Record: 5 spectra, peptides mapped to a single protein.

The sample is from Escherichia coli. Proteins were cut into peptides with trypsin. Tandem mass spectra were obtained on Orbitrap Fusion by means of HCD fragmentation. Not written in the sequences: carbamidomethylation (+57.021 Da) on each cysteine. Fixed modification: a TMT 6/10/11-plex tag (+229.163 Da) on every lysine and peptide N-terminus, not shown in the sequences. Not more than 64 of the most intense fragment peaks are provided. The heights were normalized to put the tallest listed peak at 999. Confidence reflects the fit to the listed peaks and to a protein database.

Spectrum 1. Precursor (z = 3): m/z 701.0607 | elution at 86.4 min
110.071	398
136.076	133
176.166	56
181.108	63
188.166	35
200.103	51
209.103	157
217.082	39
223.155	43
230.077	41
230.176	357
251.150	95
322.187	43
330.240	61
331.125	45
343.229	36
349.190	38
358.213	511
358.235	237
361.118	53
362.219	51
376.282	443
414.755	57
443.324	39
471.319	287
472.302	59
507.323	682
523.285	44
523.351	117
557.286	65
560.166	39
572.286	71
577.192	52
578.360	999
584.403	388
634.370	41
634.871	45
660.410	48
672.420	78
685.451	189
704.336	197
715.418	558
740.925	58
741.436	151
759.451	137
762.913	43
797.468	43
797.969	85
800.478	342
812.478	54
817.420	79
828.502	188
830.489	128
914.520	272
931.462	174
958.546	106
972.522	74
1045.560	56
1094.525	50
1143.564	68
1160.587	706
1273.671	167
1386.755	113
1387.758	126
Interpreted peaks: {"376.282": "y1+ +K", "507.323": "y2+ +M", "578.360": "y3+ +A", "715.418": "y4+ +H", "358.213": "y4++", "828.502": "y5+ +L", "414.755": "y5++", "358.235": "b1+ +Q", "471.319": "b2+ +L", "584.403": "b3+ +L", "685.451": "b4+ +T", "800.478": "b5+ +D", "914.520": "b6+ +N", "1045.560": "b7+ +M", "1160.587": "b8+ +D", "1273.671": "b9+ +I", "1386.755": "b10+ +L", "1143.564": "b8-NH3+", "330.240": "a1+", "443.324": "a2+", "181.108": "int(HA-CO)", "209.103": "int(HA)", "217.082": "int(TD)", "223.155": "int(LH-CO)", "230.077": "int(DN)", "251.150": "int(LH)", "322.187": "int(LHA)", "331.125": "int(TDN)", "361.118": "int(DNM)", "110.071": "immonium H", "1387.758": "b10+ M+1"}
Best candidate: QLLTDNMDILHAMK 0.99

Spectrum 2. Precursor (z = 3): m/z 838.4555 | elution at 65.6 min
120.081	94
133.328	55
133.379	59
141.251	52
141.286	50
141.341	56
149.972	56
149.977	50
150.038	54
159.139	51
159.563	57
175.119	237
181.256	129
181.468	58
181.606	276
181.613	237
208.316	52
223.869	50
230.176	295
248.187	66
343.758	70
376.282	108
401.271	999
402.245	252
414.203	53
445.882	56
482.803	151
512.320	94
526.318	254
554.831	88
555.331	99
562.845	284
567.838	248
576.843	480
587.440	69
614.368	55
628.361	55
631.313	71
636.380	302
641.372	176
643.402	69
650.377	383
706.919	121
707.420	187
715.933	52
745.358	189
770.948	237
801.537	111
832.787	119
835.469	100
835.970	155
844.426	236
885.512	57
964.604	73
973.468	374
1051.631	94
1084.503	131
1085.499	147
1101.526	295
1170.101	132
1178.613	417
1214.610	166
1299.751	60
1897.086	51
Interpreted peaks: {"175.119": "y1+ +R", "402.245": "y3+ +QV", "631.313": "y5+ +ND", "745.358": "y6+ +N", "844.426": "y7+ +V", "973.468": "y8+ +E", "1101.526": "y9+ +Q", "1214.610": "y10+ +L", "587.440": "b1+ +K", "343.758": "b2++ +V", "801.537": "b3+ +D", "401.271": "b3++", "964.604": "b4+ +Y", "482.803": "b4++", "1051.631": "b5+ +S", "526.318": "b5++", "576.843": "b6++ +T", "1299.751": "b7+ +F", "650.377": "b7++", "706.919": "b8++ +L", "770.948": "b9++ +Q", "835.469": "b10++ +E", "1170.101": "b16++", "414.203": "y7-NH3++", "1084.503": "y9-NH3+", "567.838": "b6-H2O++", "641.372": "b7-H2O++", "832.787": "precursor-NH3+++", "120.081": "immonium F", "707.420": "b8++ M+1", "835.970": "b10++ M+1", "1085.499": "y9-NH3+ M+1"}
Best candidate: KVDYSTFLQEVNNDQVR 0.99

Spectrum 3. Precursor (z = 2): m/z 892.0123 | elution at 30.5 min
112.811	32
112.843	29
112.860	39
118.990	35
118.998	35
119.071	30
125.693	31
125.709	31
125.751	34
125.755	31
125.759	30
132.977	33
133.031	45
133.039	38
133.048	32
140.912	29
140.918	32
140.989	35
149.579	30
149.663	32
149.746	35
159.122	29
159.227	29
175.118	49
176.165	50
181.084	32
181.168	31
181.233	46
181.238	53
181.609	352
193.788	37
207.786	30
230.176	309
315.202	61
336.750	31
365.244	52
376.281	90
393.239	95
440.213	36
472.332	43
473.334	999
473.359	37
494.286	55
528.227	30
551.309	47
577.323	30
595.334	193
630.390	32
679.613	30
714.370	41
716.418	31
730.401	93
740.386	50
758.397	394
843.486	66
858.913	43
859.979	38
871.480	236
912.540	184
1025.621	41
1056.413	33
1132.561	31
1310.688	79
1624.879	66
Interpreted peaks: {"376.281": "y1+ +K", "473.334": "y2+ +P", "716.418": "y4+ +QD", "912.540": "y6+ +PV", "1025.621": "y7+ +I", "393.239": "b1+ +Y", "494.286": "b2+ +T", "595.334": "b3+ +T", "758.397": "b4+ +Y", "871.480": "b5+ +I", "1310.688": "b9+", "577.323": "b3-H2O+", "740.386": "b4-H2O+", "365.244": "a1+", "730.401": "a4+", "843.486": "a5+", "440.213": "int(PVQD)"}
Best candidate: YTTYIPVQDPK 0.99

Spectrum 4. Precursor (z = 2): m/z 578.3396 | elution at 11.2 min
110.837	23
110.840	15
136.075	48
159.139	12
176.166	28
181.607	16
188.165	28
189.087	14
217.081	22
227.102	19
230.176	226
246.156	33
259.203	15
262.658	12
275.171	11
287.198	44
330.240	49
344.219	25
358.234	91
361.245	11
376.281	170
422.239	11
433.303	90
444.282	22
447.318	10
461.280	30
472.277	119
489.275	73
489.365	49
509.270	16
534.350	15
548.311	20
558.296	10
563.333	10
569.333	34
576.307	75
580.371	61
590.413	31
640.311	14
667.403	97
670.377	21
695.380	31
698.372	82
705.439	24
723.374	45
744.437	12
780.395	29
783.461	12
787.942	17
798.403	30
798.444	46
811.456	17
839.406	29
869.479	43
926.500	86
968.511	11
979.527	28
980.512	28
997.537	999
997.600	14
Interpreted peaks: {"376.281": "y1+ +K", "433.303": "y2+ +G", "580.371": "y3+ +F", "667.403": "y4+ +S", "798.444": "y5+ +M", "869.479": "y6+ +A", "287.198": "b1+ +G", "358.234": "b2+ +A", "489.275": "b3+ +M", "576.307": "b4+ +S", "723.374": "b5+ +F", "780.395": "b6+ +G", "558.296": "b4-H2O+", "259.203": "a1+", "330.240": "a2+", "461.280": "a3+", "548.311": "a4+", "695.380": "a5+", "569.333": "precursor-H2O++"}
Best candidate: GAMSFGK 0.99

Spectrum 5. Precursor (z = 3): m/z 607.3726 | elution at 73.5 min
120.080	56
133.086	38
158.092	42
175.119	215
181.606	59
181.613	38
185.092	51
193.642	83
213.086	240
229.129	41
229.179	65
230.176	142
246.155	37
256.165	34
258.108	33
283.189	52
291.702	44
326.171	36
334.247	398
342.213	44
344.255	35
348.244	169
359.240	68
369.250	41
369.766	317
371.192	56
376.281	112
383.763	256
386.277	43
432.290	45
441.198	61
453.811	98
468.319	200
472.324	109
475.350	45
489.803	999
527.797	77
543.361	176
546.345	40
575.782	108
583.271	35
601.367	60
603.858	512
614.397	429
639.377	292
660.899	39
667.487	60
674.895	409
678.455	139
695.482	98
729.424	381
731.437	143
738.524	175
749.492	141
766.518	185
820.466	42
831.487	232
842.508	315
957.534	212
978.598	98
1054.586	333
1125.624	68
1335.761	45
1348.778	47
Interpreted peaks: {"175.119": "y1+ +R", "246.155": "y2+ +A", "359.240": "y3+ +I", "472.324": "y4+ +I", "543.361": "y5+ +A", "614.397": "y6+ +A", "729.424": "y7+ +D", "842.508": "y8+ +I", "957.534": "y9+ +D", "1054.586": "y10+ +P", "527.797": "y10++", "1125.624": "y11+ +A", "1335.761": "y13+ +PL", "386.277": "b1+ +R", "193.642": "b1++", "291.702": "b3++ +VP", "695.482": "b4+ +L", "348.244": "b4++", "766.518": "b5+ +A", "383.763": "b5++", "432.290": "b6++ +P", "978.598": "b7+ +D", "489.803": "b7++", "546.345": "b8++ +I", "603.858": "b9++ +D", "639.377": "b10++ +A", "1348.778": "b11+ +A", "674.895": "b11++", "731.437": "b12++ +I", "158.092": "y1-NH3+", "229.129": "y2-NH3+", "342.213": "y3-NH3+", "468.319": "b2-NH3+", "283.189": "b3-NH3++", "678.455": "b4-NH3+", "749.492": "b5-NH3+", "667.487": "a4+", "738.524": "a5+", "601.367": "precursor-H2O+++", "185.092": "int(PD-CO)", "213.086": "int(PD)", "256.165": "int(AAI)", "258.108": "int(DAA)", "326.171": "int(PDI)", "369.250": "int(AAII)", "371.192": "int(IDAA)", "441.198": "int(PDID)", "583.271": "int(PDIDAA)"}
Best candidate: RVPLAPDIDAAIIAR 0.99

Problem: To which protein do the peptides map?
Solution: ATP-dependent zinc metalloprotease FtsH (ftsH, Q8X9L0).

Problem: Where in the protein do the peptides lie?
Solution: KVDYSTFLQEVNNDQVR (31-47), YTTYIPVQDPK (66-76), GAMSFGK (130-136), RVPLAPDIDAAIIAR (337-351), QLLTDNMDILHAMK (562-575).

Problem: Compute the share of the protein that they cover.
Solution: 10% of the protein: 64 of 644 residues.